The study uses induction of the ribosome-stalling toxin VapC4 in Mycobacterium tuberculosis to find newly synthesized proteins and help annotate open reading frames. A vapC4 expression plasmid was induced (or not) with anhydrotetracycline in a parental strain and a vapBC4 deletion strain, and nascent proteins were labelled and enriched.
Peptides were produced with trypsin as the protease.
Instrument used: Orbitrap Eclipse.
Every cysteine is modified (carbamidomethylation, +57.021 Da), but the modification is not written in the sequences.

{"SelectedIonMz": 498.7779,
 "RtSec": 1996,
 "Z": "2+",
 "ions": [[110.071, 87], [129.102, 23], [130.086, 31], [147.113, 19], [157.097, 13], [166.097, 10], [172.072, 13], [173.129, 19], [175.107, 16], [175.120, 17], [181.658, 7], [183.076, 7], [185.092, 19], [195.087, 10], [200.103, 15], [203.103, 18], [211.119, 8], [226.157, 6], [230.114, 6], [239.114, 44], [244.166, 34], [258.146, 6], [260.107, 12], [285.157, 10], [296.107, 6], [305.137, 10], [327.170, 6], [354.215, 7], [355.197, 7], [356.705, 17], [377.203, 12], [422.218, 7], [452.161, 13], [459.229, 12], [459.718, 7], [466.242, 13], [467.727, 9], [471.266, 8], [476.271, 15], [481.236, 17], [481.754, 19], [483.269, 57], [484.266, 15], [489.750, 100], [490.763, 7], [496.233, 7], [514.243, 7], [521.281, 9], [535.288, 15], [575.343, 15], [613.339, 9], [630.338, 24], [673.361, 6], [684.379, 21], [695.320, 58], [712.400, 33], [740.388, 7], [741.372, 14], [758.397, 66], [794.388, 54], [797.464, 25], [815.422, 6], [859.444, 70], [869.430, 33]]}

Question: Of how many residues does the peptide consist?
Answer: The peptide is 9 residues long.

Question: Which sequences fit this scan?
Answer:
1. NGIHVVTEK	confident, 99%

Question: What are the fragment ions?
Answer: immonium H (110.071) | y1-H2O (129.102) | y1-NH3 (130.086) | y1 (147.113) | b2 (172.072) | y2-H2O (258.146) | b3 (285.157) | y6^2+ (356.705) | y3 (377.203) | b4 (422.218) | y4 (476.271) | b5 (521.281) | y5 (575.343) | y6 (712.400)
Probable co-eluting peptide: HTQFPGPGR [z=2] - y1 (175.120) | b2 (239.114) | y5 (483.269) | b4 (514.243) | y6 (630.338) | y7 (758.397) | y8 (859.444)